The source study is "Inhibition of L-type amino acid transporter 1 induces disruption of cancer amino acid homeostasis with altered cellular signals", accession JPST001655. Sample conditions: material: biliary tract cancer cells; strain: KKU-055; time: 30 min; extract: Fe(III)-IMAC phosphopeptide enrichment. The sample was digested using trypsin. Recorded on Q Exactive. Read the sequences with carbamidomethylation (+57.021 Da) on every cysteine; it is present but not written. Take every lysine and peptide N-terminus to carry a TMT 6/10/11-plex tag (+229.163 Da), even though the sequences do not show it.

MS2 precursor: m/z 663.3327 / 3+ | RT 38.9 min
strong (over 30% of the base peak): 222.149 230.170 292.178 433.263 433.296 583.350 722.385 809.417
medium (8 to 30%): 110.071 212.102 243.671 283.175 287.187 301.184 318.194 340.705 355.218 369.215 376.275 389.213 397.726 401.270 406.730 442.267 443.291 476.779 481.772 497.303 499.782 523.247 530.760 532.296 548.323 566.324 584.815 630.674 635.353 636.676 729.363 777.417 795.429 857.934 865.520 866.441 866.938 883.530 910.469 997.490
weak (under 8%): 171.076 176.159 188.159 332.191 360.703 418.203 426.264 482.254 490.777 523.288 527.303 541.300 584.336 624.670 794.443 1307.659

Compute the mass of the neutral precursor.
The neutral mass is 1986.976 Da, from (m/z − 1.00728) × 3.

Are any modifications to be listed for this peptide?
Yes. Reportable: phosphorylation on S4.

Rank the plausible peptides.
GRAS[+79.9663]PGGVSTSSSDGK
Chance of being right: 0.99

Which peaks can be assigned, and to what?
212.102	internal PGG
222.149	b2++
230.170	tag ion
287.187	b1
292.178	b4-H3PO4++
340.705	b5-H3PO4++
369.215	b6-H3PO4++
376.275	y1
397.726	b7-H3PO4++
418.203	b6++
426.264	b2-NH3
433.296	y2
443.291	b2
490.777	b9-H3PO4++
497.303	b3-NH3
530.760	b9-H2O++
541.300	b10-H3PO4++
548.323	y3
583.350	b4-H3PO4
584.815	b11-H3PO4++
630.674	precursor-H3PO4+++
635.353	y4
722.385	y5
729.363	b14-H3PO4++
794.443	b7-H3PO4
809.417	y6
910.469	y7
997.490	y8
1307.659	y12